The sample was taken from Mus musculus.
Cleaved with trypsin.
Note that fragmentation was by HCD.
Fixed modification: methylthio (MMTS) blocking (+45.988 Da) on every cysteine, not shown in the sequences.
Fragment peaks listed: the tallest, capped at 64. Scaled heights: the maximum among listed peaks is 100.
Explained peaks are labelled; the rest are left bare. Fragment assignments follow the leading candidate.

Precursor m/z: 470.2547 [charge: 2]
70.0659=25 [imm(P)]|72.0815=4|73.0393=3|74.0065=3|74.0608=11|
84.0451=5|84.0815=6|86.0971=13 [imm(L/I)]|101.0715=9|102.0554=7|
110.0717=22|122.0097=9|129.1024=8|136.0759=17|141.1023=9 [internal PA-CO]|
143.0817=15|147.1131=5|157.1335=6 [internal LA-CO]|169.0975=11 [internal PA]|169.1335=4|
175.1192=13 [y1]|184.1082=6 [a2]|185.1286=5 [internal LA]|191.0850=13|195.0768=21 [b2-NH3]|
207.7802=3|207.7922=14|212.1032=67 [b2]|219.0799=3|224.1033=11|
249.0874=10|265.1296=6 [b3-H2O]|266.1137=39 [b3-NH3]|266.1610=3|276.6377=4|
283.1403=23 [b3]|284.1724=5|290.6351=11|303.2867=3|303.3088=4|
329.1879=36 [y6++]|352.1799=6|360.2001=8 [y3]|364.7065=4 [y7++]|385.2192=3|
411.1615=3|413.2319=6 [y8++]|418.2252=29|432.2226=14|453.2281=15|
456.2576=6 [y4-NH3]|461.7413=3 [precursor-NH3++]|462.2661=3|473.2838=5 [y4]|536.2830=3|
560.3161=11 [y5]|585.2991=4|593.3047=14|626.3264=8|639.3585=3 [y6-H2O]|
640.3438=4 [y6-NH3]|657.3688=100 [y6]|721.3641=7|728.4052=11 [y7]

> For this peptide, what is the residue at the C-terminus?
R (arginine).

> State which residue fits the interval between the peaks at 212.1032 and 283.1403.
Difference 71.0371, in line with alanine (A) (residue mass 71.0371).

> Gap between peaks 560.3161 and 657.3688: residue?
With a residue mass of 97.0528, proline (P) matches the gap of 97.0527.

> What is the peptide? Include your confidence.
NPAPSLANR
Chance of being right: 0.99
Competing matches: n/a

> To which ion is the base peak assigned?
For m/z 657.3688, the assignment is y6: the last 6 residues (PSLANR), charge 1+.